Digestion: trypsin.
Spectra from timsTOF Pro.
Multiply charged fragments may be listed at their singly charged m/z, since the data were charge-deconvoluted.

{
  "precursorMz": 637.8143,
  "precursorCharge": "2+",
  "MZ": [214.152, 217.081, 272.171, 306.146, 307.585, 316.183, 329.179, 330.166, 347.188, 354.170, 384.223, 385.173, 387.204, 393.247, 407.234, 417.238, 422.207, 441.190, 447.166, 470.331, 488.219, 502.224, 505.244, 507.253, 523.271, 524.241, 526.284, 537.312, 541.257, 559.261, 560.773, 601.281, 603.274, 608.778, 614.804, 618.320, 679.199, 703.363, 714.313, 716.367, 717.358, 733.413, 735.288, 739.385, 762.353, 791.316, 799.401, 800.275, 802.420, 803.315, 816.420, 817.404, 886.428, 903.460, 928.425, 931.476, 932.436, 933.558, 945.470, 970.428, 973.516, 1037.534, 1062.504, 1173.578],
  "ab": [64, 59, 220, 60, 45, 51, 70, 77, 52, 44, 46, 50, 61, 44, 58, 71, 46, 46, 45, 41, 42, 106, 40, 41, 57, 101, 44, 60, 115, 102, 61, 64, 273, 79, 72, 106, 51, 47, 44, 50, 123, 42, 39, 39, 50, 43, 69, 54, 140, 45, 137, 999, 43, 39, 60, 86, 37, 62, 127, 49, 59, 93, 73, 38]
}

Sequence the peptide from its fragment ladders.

Since the precursor at m/z 637.8143 has charge 2+, its neutral mass is 1273.614 Da.

Reading the y ions from the C-terminus, with water plus a proton (19.018) as the start:
y2 272.171: +253.153 = a gap, perhaps P + R
y3 387.204: +115.033 = D
y4 502.224: +115.020 = perhaps D
y5 603.274: +101.050 = T
y6 716.367: +113.093 = L/I
y7 817.404: +101.037 = T
y8 945.470: +128.066 = Q
y10 1173.578: +228.108 = a gap, perhaps D + L/I, or E + V, or M + P
Last y ion to whole peptide (MH+): 101.04 = T

b ladder (N-terminus first), start = proton (1.007):
b2 217.081: +216.074 = a gap, perhaps D + T, or E + S
b3 330.166: +113.085 = L/I
b5 559.261: +229.095 = a gap, perhaps Q + T

Between the cleavages of b 217.081 and y 1173.578, by the precursor mass: 115.03 = D

Together the steps give TDLQTLT<gap 115.020>D<gap 253.153>, with each open stretch written as its mass. Leu and Ile weigh the same, so both are written L.

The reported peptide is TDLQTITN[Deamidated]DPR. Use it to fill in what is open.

115.020 Da is N[Deamidated], whose residues add up to 115.027.
253.153 Da is PR, whose residues add up to 253.154.
The peptide's calculated mass is 1273.615 Da.

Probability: 99%
Assigned peaks:
272.171  y2
387.204  y3
502.224  y4
603.274  y5
716.367  y6
817.404  y7
945.470  y8
1173.578  y10
217.081  b2
330.166  b3
559.261  b5
799.401  y7-H2O
928.425  y8-NH3
441.190  b4-NH3
541.257  b5-H2O